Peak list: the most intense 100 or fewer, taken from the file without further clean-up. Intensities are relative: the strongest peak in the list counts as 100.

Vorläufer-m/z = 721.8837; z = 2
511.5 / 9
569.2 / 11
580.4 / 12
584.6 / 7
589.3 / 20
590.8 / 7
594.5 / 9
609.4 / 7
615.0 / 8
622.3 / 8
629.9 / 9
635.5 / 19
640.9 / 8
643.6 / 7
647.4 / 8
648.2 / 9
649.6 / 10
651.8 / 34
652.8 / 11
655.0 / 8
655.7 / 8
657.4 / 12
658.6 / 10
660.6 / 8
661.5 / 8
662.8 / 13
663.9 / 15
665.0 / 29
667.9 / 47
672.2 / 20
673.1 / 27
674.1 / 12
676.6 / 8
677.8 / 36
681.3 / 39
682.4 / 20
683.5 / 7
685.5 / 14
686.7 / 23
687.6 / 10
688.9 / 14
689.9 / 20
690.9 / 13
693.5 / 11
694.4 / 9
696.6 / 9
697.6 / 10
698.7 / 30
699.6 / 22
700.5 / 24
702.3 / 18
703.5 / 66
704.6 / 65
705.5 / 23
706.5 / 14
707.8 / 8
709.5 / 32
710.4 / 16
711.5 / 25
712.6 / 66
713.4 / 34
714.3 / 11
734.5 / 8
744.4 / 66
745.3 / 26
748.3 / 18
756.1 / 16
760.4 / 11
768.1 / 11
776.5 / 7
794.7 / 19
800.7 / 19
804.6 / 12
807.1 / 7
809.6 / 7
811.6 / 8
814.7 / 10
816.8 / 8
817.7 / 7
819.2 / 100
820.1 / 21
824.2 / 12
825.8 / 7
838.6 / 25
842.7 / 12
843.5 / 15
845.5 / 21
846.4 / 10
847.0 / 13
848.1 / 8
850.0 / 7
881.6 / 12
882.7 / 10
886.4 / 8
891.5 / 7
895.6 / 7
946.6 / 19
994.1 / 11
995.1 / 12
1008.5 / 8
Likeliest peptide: IAAQLTTPPSSNSR
ID confidence: confident
Alternative assignments: -
Chemical formula: C60H103N19O22; Calculated monoisotopic mass: 1441.7525 Da; Precursor error: +0.2 ppm; Matched intensity: 13%; Taxon: Rattus norvegicus; Precursor neutral mass: 1441.753 Da
Peak assignments:
mz,ion
580.4,b6-H2O
647.4,y6
712.6,prec-H2O^2+
744.4,y7
745.3,y7 isotope
845.5,y8
846.4,y8 isotope
946.6,y9

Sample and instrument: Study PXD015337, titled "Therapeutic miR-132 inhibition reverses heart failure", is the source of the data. The biological material was derived from Rattus norvegicus. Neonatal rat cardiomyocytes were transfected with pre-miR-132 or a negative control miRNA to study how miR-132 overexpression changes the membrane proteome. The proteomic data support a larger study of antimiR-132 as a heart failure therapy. Sample conditions: material: neonatal rat cardiomyocytes, membrane protein fraction. The peptides come from proteins digested with trypsin. What were the spectra measured on? Orbitrap Fusion Lumos. Fragment masses are of low resolution, good to about 0.5 m/z.